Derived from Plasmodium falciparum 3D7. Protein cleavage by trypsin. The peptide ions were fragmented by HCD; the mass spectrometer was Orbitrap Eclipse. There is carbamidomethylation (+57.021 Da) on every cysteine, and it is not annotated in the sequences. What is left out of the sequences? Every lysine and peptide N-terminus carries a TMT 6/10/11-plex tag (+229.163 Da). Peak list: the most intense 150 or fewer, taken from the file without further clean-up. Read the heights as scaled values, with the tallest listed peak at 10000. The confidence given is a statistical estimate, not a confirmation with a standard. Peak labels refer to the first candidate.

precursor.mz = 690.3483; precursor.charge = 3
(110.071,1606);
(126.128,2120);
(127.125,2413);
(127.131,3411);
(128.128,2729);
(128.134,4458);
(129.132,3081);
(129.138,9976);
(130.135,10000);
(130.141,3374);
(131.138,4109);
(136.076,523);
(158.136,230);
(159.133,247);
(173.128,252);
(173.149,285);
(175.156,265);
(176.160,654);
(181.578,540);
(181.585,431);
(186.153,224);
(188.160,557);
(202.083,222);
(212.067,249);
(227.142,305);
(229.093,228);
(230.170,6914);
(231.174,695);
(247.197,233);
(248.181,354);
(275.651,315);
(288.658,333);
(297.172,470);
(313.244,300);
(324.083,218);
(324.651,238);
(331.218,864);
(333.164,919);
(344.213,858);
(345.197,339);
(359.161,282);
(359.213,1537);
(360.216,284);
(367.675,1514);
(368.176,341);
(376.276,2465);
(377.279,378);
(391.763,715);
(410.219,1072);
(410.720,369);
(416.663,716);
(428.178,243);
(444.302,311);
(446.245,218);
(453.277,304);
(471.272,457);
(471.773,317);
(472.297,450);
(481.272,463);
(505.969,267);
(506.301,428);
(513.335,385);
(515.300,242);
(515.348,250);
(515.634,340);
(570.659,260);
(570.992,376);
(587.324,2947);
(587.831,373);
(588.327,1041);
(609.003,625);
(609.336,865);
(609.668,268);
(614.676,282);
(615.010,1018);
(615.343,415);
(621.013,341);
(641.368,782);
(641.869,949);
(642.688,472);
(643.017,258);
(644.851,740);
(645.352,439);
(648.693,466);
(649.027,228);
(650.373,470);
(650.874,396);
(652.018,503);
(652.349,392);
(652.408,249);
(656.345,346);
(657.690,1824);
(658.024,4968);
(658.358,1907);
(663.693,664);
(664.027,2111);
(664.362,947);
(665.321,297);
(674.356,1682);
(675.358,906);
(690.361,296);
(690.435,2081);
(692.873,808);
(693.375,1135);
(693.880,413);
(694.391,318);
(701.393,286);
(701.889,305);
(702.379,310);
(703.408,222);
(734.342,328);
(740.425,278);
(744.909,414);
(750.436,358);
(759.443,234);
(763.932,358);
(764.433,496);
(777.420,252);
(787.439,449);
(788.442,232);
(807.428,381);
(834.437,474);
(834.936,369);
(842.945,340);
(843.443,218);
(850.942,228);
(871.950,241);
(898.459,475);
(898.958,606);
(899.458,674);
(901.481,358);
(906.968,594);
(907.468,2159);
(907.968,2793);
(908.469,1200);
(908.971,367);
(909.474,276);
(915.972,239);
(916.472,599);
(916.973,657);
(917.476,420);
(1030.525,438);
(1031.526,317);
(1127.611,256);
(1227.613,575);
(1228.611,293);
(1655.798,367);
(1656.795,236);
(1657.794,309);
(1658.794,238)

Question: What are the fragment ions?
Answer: {"359.213": "b1+", "472.297": "b2+", "587.324": "b3+", "674.356": "b4+", "787.439": "b5+", "901.481": "b6+", "1030.525": "b7+", "694.391": "b8++", "428.178": "y4-H3PO4+", "471.272": "y6-H3PO4++", "692.873": "y10-H3PO4++", "656.345": "b4-H2O+", "763.932": "b9-NH3++", "331.218": "a1+", "444.302": "a2+", "759.443": "a5+", "657.690": "precursor-H3PO4+++", "230.170": "whole tag", "126.128": "reporter ion", "127.125": "reporter ion", "127.131": "reporter ion", "128.128": "reporter ion", "128.134": "reporter ion", "129.132": "reporter ion", "129.138": "reporter ion", "130.135": "reporter ion", "130.141": "reporter ion", "131.138": "reporter ion", "231.174": "whole tag 13C", "360.216": "b1+ 13C", "471.773": "y6-H3PO4++ 13C", "588.327": "b3+ 13C", "675.358": "b4+ 13C", "693.375": "y10-H3PO4++ 13C", "693.880": "y10-H3PO4++ 13C2", "764.433": "b9-NH3++ 13C", "788.442": "b5+ 13C", "1031.526": "b7+ 13C"}

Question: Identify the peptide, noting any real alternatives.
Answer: {"EIDSINEKRPS(+79.97)NE": "secure, 99%"}

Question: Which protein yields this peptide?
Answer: Serine/threonine-protein phosphatase (PF3D7_0802800, Q8IAM8), residues 592 to 604.